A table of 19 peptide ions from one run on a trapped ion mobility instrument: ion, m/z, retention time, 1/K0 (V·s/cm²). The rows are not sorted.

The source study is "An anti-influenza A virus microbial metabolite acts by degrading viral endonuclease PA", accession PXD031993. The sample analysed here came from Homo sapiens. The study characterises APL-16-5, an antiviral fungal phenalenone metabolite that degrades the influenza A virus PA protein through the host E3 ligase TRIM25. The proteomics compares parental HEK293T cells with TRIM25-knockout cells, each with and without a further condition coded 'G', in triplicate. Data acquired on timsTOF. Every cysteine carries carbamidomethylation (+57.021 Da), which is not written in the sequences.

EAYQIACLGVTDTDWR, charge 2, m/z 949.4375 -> 1/K0 1.147, RT 64.5 min
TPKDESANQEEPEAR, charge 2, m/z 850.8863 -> 1/K0 1.051, RT 7.3 min
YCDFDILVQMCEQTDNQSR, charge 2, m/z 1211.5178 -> 1/K0 1.262, RT 74.0 min
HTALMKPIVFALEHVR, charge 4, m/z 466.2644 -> 1/K0 0.820, RT 59.6 min
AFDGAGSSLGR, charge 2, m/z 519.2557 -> 1/K0 0.851, RT 21.0 min
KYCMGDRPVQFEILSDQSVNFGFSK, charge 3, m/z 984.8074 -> 1/K0 1.043, RT 68.9 min
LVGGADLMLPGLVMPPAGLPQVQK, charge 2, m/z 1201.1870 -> 1/K0 1.319, RT 87.2 min
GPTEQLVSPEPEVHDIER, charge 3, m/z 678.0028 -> 1/K0 0.852, RT 39.6 min
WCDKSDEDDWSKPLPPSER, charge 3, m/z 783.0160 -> 1/K0 0.952, RT 32.6 min
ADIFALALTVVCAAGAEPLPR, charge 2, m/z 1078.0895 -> 1/K0 1.271, RT 89.8 min
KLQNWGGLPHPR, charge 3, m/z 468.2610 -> 1/K0 0.772, RT 26.8 min
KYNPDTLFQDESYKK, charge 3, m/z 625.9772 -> 1/K0 0.888, RT 31.4 min
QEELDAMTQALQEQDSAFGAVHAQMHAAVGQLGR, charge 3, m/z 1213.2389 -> 1/K0 1.215, RT 74.7 min
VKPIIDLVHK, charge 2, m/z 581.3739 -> 1/K0 0.915, RT 32.9 min
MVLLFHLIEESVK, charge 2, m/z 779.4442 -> 1/K0 1.112, RT 82.8 min
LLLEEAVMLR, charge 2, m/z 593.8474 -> 1/K0 0.930, RT 70.1 min
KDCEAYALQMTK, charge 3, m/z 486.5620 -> 1/K0 0.798, RT 25.8 min
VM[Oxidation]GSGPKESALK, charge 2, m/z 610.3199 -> 1/K0 0.922, RT 19.4 min
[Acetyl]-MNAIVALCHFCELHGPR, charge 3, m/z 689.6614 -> 1/K0 0.945, RT 79.8 min